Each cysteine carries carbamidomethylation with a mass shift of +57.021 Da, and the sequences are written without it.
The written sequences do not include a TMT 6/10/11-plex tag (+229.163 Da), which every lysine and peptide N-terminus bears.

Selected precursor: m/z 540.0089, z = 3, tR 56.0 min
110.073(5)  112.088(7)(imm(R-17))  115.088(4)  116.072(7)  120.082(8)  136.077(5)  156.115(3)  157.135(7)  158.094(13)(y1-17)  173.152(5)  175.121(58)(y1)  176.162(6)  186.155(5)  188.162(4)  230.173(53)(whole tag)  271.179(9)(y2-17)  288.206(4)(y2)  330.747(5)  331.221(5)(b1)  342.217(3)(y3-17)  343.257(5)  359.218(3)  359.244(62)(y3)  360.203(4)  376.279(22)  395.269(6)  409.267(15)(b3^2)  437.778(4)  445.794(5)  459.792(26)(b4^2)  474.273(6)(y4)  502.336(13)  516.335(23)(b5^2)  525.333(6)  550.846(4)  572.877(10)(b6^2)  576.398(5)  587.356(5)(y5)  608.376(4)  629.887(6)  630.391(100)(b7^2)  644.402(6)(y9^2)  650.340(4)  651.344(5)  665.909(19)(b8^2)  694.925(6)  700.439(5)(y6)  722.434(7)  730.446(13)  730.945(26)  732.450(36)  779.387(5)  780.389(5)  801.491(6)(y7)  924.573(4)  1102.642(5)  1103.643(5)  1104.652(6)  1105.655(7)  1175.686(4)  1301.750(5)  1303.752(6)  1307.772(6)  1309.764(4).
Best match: TKETLLDAIR
Confidence: confident
Alternatives: -
Formula: C66[13C]8H130N16[15N]2O21; Calculated monoisotopic mass: 1616.9867 Da; Share of listed intensity explained: 58%; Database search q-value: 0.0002; Measured neutral mass: 1617.005 Da

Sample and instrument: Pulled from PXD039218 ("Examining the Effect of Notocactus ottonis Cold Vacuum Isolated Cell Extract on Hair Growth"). Topical application of a cactus (Notocactus ottonis) cell extract, minoxidil (positive control) or vehicle was tested for hair growth in mice. Back skin was sampled at 1, 2 and 3 weeks for TMT-based proteomics. Sample details: organism: Mus musculus; material: skin; treatment: vehicle (propylene glycol, ethanol, water); time: 1 week; fraction: 4. Digested with trypsin. Fragmentation was carried out by HCD, with Q Exactive as the instrument.